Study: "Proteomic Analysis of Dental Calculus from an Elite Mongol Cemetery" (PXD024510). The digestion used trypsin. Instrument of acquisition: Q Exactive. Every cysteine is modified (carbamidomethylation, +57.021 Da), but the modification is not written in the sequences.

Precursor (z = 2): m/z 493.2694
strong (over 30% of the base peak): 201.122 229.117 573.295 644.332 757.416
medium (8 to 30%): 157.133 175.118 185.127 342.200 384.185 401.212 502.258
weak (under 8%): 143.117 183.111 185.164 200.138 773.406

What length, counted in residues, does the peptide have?
Peptide length = 9 residues.

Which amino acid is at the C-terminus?
Residue: arginine (R).

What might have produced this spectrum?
{"DLLAATPER": "99%"}

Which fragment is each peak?
644.332 y6; 201.122 a2; 229.117 b2; 573.295 y5; 757.416 y7; 502.258 y4; 175.118 y1; 342.200 b3; 401.212 y3; 157.133 int. LA-CO; 384.185 y3-NH3; 185.127 int. LA

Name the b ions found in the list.
b2 and b3.

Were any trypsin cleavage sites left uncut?
No missed cleavages.